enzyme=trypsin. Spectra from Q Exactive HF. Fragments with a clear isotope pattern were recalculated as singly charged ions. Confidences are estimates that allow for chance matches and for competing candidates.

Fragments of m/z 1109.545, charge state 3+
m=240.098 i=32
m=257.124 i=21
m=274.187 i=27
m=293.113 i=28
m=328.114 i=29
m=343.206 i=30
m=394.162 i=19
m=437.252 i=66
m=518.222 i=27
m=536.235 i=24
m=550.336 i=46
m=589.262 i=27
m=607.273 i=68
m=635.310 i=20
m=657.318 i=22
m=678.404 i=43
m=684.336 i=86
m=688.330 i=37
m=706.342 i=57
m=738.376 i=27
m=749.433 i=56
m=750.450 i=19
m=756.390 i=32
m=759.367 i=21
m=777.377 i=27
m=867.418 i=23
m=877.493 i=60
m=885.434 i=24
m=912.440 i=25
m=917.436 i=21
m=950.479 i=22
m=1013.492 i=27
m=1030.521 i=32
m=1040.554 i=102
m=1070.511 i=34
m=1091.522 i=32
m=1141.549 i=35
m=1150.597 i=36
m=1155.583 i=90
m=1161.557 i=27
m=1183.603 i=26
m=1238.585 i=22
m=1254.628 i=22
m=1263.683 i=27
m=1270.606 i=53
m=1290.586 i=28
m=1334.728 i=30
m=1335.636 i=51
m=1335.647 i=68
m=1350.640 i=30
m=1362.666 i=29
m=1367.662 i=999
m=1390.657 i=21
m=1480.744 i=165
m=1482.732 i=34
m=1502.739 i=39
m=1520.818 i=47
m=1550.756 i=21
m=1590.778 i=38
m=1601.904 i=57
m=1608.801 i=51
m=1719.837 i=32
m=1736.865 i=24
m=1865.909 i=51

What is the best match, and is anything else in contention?
YETAAAVAGTLADQVEQQLPDDYQAQLYVR (confidence 99%)

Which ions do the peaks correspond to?
274.187: y2 +VR, 437.252: y3 +Y, 550.336: y4 +L, 749.433: y6 +AQ, 877.493: y7 +Q, 1040.554: y8 +Y, 1155.583: y9 +D, 1270.606: y10 +D, 1367.662: y11 +P, 684.336: y11++, 1480.744: y12 +L, 1608.801: y13 +Q, 1736.865: y14 +Q, 1865.909: y15 +E, 293.113: b2 +YE, 394.162: b3 +T, 536.235: b5 +AA, 607.273: b6 +A, 706.342: b7 +V, 777.377: b8 +A, 1362.666: b14, 1590.778: b16 +VE, 1350.640: y11-NH3, 1719.837: y14-NH3, 518.222: b5-H2O, 589.262: b6-H2O, 688.330: b7-H2O, 759.367: b8-H2O, 917.436: b10-H2O, 1030.521: b11-H2O, 257.124: QQ internal, 328.114: PDD internal

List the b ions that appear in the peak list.
b2, b3, b5, b6, b7, b8, b14 and b16.

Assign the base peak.
At m/z 1367.662: y11, corresponding to the last 11 residues (PDDYQAQLYVR), charge 1+.

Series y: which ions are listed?
y2, y3, y4, y6, y7, y8, y9, y10, y11, y12, y13, y14 and y15.